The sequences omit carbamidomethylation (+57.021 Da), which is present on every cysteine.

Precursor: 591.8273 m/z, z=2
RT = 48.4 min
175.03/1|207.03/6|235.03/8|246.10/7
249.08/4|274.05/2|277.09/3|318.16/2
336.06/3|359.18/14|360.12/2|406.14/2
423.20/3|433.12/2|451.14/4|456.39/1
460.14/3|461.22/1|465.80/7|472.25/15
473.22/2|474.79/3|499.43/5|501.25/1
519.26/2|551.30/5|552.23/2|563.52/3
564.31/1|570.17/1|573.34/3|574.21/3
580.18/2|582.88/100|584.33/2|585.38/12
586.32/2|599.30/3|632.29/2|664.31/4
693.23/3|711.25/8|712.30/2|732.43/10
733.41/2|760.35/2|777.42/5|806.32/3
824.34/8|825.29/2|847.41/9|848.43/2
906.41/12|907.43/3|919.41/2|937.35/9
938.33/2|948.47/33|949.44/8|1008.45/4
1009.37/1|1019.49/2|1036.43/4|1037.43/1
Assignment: YATDFLLLAR (0.99)
Theoretical neutral mass: 1181.6445 Da
Error: -3.7 ppm
Precursor neutral mass: 1181.640 Da
Order taken from the database: none
What each peak is: 582.88 precursor-18^2+, 948.47 y(8), 472.25 y(4), 359.18 y(3), 585.38 y(5), 732.43 y(6), 937.35 b(8), 847.41 y(7), 235.03 b(2), 824.34 b(7), 949.44 y(8) M+1, 711.25 b(6), 246.10 y(2), 207.03 a(2), 451.14 b(4), 1008.45 b(9), 336.06 b(3), 693.23 b(6)-18, 474.79 y(8)^2+, 423.20 a(4), 806.32 b(7)-18, 938.33 b(8) M+1, 318.16 b(3)-18, 712.30 b(6) M+1, 1019.49 y(9), 825.29 b(7) M+1, 919.41 b(8)-18, 473.22 y(4) M+1, 433.12 b(4)-18, 733.41 y(6) M+1, 848.43 y(7) M+1, 586.32 y(5) M+1, 580.18 b(5)-18, 360.12 y(3) M+1, 175.03 y(1), 1009.37 b(9) M+1

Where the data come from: Experimental condition: run type: standard; material: synthetic tryptic peptide pool. Which instrument and fragmentation? Orbitrap Fusion ETD and CID. Low-resolution MS/MS; allow 0.5 m/z on fragment masses. The peptides are synthetic standards.